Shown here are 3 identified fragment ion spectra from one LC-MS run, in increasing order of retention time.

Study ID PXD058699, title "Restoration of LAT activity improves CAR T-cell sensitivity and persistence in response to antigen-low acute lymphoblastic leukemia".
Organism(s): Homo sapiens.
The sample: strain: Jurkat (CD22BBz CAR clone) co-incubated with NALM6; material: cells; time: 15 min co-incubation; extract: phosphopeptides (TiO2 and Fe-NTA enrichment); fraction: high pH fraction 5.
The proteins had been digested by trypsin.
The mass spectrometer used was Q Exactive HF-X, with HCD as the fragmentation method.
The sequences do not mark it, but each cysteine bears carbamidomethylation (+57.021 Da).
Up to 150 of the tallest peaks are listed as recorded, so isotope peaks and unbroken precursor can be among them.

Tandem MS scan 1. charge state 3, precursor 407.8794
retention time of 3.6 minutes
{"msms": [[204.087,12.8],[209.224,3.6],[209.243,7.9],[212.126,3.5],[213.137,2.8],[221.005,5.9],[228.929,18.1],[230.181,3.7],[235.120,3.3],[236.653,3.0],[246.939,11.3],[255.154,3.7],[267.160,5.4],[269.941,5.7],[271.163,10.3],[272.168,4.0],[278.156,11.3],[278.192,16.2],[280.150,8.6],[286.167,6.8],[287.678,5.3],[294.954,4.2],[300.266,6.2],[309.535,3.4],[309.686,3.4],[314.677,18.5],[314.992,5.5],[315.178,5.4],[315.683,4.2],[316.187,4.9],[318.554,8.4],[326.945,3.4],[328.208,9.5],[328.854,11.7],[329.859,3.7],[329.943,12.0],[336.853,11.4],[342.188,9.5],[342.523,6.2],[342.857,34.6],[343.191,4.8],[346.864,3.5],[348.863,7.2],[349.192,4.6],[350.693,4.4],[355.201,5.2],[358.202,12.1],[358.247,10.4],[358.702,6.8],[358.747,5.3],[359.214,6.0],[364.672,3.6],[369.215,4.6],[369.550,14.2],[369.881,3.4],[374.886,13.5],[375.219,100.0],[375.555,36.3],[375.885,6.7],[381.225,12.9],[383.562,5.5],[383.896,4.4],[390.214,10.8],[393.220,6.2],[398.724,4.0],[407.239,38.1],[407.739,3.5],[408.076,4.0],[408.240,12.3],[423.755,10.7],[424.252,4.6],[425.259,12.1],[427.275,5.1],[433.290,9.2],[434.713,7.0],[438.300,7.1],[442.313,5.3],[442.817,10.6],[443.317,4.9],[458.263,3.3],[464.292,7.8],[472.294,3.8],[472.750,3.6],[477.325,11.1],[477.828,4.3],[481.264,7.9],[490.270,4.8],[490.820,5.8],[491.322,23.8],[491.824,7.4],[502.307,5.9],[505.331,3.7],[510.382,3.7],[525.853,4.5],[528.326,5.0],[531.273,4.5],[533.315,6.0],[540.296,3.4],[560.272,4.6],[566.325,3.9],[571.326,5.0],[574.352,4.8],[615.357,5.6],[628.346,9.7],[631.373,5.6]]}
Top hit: R[+6.0201]DS[+79.9663]R[+6.0201]STVFR[+6.0201] (confidence 85%)
Fragment annotation:
328.208 y2
427.275 y3
528.326 y4
615.357 y5
278.156 b2
423.755 y7-H3PO4++
481.264 y8-H3PO4++
255.154 b4-H3PO4++
349.192 b6-H3PO4++
398.724 b7-H3PO4++
375.219 prec-H3PO4+++
375.555 prec-H3PO4+++ iso1

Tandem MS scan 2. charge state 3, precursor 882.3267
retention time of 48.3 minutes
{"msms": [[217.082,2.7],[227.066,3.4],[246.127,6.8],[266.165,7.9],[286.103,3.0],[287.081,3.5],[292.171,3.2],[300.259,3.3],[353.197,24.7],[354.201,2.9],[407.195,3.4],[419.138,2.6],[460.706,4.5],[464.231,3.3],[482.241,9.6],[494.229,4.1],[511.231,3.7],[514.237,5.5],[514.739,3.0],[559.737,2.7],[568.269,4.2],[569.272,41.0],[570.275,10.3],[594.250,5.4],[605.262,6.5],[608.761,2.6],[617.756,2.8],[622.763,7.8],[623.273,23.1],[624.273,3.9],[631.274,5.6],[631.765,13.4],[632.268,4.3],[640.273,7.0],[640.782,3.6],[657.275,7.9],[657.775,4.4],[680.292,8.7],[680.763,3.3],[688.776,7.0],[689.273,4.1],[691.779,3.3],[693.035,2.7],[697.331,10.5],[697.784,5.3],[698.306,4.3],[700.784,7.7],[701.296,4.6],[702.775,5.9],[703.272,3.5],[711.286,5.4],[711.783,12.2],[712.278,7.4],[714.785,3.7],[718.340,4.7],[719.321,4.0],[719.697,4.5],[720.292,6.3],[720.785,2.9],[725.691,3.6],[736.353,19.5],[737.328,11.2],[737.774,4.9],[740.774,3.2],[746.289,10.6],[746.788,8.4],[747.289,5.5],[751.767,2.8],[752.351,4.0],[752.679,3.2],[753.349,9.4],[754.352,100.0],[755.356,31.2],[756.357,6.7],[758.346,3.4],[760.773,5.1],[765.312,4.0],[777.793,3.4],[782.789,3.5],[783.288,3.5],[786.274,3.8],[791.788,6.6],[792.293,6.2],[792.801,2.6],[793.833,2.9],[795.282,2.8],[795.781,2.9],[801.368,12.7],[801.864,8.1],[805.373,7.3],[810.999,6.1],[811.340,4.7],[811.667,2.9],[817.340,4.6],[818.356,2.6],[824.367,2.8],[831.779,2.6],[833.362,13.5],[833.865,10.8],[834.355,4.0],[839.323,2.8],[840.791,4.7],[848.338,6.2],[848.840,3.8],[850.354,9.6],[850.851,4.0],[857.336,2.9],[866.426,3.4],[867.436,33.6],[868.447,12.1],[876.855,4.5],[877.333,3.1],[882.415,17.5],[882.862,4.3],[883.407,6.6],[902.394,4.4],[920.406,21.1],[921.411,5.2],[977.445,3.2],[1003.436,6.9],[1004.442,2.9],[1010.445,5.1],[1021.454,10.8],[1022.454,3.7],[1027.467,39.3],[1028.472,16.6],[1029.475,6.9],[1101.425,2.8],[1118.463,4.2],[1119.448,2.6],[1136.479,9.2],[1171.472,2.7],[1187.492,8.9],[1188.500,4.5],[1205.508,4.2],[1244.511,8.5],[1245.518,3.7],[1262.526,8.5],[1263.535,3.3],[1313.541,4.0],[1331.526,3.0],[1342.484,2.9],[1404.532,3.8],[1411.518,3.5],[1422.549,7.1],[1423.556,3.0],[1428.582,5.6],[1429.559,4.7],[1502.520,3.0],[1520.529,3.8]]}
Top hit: ER[+6.0201]DSELS[+79.9663]DTDS[+79.9663]GCCLGQSESDK[+4.0251] (confidence 99%)
Fragment annotation:
266.165 y2
353.197 y3
482.241 y4
569.272 y5
697.331 y6
754.352 y7
867.436 y8
1027.467 y9
514.237 y9++
1187.492 y10
594.250 y10++
1244.511 y11
622.763 y11++
1411.518 y12
292.171 b2
407.195 b3
494.229 b4
623.273 b5
736.353 b6
464.231 y4-H2O
737.328 y7-NH3
1010.445 y9-NH3
1313.541 y12-H3PO4
657.275 y12-H3PO4++
714.785 y13-H3PO4++
765.312 y14-H3PO4++
605.262 b5-H2O
718.340 b6-H2O
805.373 b7-H3PO4
920.406 b8-H3PO4
460.706 b8-H3PO4++
1021.454 b9-H3PO4
1101.425 b9-H2O
511.231 b9-H3PO4++
1136.479 b10-H3PO4
1520.529 b13-H3PO4
760.773 b13-H3PO4++
840.791 b14-H3PO4++
217.082 int SE
419.138 int SESD
354.201 y3 iso1
514.739 y9++ iso1
570.275 y5 iso1
624.273 b5 iso1
657.775 y12-H3PO4++ iso1
755.356 y7 iso1
756.357 y7 iso2
868.447 y8 iso1
921.411 b8-H3PO4 iso1
1022.454 b9-H3PO4 iso1
1028.472 y9 iso1
1029.475 y9 iso2
1188.500 y10 iso1
1245.518 y11 iso1

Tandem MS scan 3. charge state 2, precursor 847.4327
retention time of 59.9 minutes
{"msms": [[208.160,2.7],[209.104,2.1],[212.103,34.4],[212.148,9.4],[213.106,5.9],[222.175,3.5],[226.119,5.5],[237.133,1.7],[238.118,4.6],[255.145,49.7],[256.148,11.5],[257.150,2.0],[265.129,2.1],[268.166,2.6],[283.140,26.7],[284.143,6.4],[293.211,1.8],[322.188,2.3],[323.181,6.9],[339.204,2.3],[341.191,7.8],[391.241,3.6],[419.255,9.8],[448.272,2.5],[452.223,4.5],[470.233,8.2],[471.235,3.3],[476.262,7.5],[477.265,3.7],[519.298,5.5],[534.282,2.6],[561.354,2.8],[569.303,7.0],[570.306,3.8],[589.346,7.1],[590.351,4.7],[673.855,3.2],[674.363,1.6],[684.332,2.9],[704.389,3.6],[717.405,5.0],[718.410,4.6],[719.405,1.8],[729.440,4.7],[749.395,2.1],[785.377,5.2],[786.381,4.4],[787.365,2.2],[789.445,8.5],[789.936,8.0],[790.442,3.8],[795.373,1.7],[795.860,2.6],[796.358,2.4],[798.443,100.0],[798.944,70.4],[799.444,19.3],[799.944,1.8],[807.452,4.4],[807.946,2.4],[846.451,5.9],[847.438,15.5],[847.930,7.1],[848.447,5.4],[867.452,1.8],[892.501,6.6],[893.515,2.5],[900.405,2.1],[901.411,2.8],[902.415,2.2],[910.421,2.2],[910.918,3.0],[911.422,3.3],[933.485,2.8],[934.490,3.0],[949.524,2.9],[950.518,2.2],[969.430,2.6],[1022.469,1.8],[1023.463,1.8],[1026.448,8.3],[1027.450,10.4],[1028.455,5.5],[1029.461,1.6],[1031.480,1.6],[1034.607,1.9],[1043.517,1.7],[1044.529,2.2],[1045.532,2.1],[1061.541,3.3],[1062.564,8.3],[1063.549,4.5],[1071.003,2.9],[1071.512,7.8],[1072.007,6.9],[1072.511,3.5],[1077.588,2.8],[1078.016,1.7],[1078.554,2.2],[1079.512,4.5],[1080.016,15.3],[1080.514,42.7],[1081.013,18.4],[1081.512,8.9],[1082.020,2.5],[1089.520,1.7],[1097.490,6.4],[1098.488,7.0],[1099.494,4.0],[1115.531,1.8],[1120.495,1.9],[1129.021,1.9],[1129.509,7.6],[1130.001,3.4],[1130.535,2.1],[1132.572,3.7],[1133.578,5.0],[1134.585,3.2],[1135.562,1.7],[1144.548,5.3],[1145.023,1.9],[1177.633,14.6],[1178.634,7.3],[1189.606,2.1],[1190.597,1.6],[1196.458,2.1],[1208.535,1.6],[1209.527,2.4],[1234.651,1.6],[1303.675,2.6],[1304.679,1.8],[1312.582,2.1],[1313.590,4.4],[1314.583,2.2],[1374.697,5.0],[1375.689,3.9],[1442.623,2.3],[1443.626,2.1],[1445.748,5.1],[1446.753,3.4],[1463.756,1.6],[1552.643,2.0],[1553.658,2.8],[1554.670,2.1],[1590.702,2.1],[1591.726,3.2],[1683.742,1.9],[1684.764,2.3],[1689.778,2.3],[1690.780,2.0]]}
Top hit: R[+6.0201]VEQPLYGLDGS[+79.9663]AAK[+4.0251] (confidence 98%)
Fragment annotation:
222.175 y2
293.211 y3
391.241 b3
519.298 b4
729.440 b6
892.501 b7
949.524 b8
1177.633 b10
1234.651 b11
419.255 y5-H3PO4
534.282 y6-H3PO4
704.389 y8-H3PO4
867.452 y9-H3PO4
1077.588 y11-H3PO4
1303.675 b12-H3PO4
1374.697 b13-H3PO4
1445.748 b14-H3PO4
798.443 prec-H3PO4++
847.438 prec++
339.204 int QPL
798.944 prec-H3PO4++ iso1
799.444 prec-H3PO4++ iso2
799.944 prec-H3PO4++ iso3
1178.634 b10 iso1
1304.679 b12-H3PO4 iso1
1375.689 b13-H3PO4 iso1
1446.753 b14-H3PO4 iso1